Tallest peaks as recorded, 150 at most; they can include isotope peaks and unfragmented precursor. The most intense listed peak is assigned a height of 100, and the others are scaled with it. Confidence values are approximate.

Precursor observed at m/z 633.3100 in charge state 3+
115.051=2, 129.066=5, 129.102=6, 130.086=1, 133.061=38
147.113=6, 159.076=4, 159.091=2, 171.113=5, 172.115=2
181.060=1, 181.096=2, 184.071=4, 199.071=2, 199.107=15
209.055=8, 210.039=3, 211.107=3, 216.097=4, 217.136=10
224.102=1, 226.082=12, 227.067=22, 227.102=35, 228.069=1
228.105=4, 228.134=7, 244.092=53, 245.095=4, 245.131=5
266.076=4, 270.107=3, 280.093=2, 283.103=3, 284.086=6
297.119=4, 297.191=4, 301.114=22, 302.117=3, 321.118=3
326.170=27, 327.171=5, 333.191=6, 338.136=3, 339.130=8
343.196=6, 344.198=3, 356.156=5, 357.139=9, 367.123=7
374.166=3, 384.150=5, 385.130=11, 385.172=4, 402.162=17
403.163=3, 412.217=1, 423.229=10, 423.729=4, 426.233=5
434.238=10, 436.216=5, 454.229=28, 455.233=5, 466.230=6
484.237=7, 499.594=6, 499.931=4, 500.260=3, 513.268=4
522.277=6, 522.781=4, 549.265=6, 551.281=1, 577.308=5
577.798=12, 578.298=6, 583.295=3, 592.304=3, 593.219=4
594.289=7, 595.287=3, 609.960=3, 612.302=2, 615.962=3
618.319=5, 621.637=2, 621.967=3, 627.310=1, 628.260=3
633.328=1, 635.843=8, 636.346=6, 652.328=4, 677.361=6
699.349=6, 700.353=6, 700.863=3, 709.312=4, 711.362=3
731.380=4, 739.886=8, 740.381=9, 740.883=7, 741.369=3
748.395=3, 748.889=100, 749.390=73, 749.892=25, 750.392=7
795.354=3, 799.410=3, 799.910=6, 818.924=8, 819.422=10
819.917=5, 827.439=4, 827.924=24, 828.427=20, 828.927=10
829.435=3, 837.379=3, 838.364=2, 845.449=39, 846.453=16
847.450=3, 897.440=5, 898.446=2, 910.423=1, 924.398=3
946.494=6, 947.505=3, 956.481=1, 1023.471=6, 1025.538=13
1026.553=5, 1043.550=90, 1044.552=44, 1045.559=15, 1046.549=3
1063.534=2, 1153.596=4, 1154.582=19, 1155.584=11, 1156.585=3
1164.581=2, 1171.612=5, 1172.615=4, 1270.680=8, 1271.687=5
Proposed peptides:
* DQGTPEVQPTPAKDTWK, probability 90%
Elemental formula: C83H128N22O29 | Intensity explained: 79% | Species: Homo sapiens | Residues whose order the peaks leave open: D1-Q2, P5-E6
Peak assignments:
y1 147.113
y2 333.191
y3 434.238
y4 549.265
y5 677.361
y6 748.395
y7 845.449
y7(2+) 423.229
y8 946.494
y9 1043.550
y9(2+) 522.277
y10 1171.612
y11 1270.680
y11(2+) 635.843
y13(2+) 748.889
y14(2+) 799.410
y15(2+) 827.924
b2 244.092
b3 301.114
b4 402.162
b6 628.260
y1-H2O 129.102
y1-NH3 130.086
y7-H2O 827.439
y9-H2O 1025.538
y9-H2O(2+) 513.268
y10-H2O 1153.596
y10-NH3 1154.582
y10-H2O(2+) 577.308
y10-NH3(2+) 577.798
y13-H2O(2+) 739.886
y13-NH3(2+) 740.381
y15-H2O(2+) 818.924
b2-H2O 226.082
b2-NH3 227.067
b3-H2O 283.103
b3-NH3 284.086
b4-H2O 384.150
b7-H2O 709.312
b8-H2O 837.379
b8-NH3 838.364
a2 216.097
a4 374.166
prec-H2O(3+) 627.310
int. GT 159.076
int. TP-CO 171.113
int. TP-H2O 181.096
int. TP 199.107
int. PE 227.102
int. VQ 228.134
int. PAK 297.191
int. PEV 326.170
int. GTPE 385.172
int. DTW 403.163
int. PAKD 412.217
int. VQPT 426.233
int. PEVQ 454.229
int. PEVQP 551.281
int. PEVQPT 652.328
int. PAKDTW 699.349
Imm-W 159.091
b2-NH3+i 228.069
int. PE+i 228.105
b2+i 245.095
b3+i 302.117
int. PEV+i 327.171
y7(2+)+i 423.729
int. PEVQ+i 455.233
y9(2+)+i 522.781
y10-NH3(2+)+i 578.298
y11(2+)+i 636.346
y13-NH3(2+)+i 740.883
y13(2+)+i 749.390
y13(2+)+2i 749.892
y13(2+)+3i 750.392
y14(2+)+i 799.910
y15-H2O(2+)+i 819.422
y15-H2O(2+)+2i 819.917
y15(2+)+i 828.427
y15(2+)+2i 828.927
y15(2+)+3i 829.435
y7+i 846.453
y7+2i 847.450
y8+i 947.505
y9+i 1044.552
y9+2i 1045.559
y10-NH3+i 1155.584
y10-NH3+2i 1156.585
y10+i 1172.615
y11+i 1271.687

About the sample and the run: Biological source: Homo sapiens. Peptides were generated by digestion with trypsin. The method of fragmentation was HCD.